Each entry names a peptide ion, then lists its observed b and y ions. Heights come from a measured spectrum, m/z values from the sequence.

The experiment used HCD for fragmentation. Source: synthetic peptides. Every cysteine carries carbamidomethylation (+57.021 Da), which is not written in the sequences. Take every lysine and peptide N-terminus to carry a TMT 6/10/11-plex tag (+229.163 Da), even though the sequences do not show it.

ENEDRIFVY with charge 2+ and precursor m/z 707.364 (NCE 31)
717.325; 100 b4+,
616.827; 93 b8++,
697.403; 93 y5+,
567.293; 87 b7++,
437.217; 62 b5++,
602.298; 48 b3+,
812.430; 48 y6+,
1055.516; 41 y8+,
359.213; 32 b1+,
473.256; 21 b2+,
941.473; 20 y7+,
182.081; 18 y1+,
493.759; 18 b6++,
281.150; 16 y2+,
986.510; 6 b6+,
471.240; 5 y7++,
1133.579; 5 b7+

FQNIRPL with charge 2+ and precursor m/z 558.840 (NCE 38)
444.766; 100 b5++,
229.155; 63 y2+,
619.340; 56 b3+,
505.297; 26 b2+,
732.424; 23 b4+,
377.239; 22 b1+,
740.441; 15 y6+,
612.383; 8 y5+,
385.256; 7 y3+,
498.340; 7 y4+,
888.525; 7 b5+,
493.293; 6 b6++

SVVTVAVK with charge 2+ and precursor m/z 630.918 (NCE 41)
376.276; 100 y1+,
416.271; 96 b2+,
616.387; 88 b4+,
317.202; 85 b1+,
515.339; 79 b3+,
546.381; 72 y3+,
786.492; 66 b6+,
746.497; 58 y5+,
715.455; 52 b5+,
475.344; 46 y2+,
645.450; 33 y4+,
845.566; 33 y6+,
885.561; 19 b7+,
944.634; 11 y7+

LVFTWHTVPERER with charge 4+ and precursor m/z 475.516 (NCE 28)
512.270; 100 y8++,
443.741; 80 y7++,
341.849; 48 y8+++,
690.439; 29 b4+,
442.323; 24 b2+,
605.310; 24 y9++,
589.391; 21 b3+,
403.876; 15 y9+++,
393.217; 10 y6++,
343.683; 9 y5++,
655.834; 9 y10++,
230.635; 7 y3++,
343.254; 7 b1+,
507.292; 7 b6++,
876.518; 7 b5+,
175.119; 6 y1+,
437.558; 5 y10+++,
460.263; 5 y3+,
686.358; 4 y5+,
486.581; 3 y11+++,
557.816; 3 b7++,
575.649; 2 b12+++,
729.368; 2 y11++,
778.902; 2 y12++,
304.162; 1 y2+

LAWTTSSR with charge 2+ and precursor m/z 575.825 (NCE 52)
414.291; 100 b2+,
343.254; 94 b1+,
175.119; 80 y1+,
600.371; 22 b3+,
262.151; 15 y2+,
349.183; 13 y3+,
450.231; 9 y4+,
551.278; 6 y5+,
808.395; 5 y7+,
701.418; 4 b4+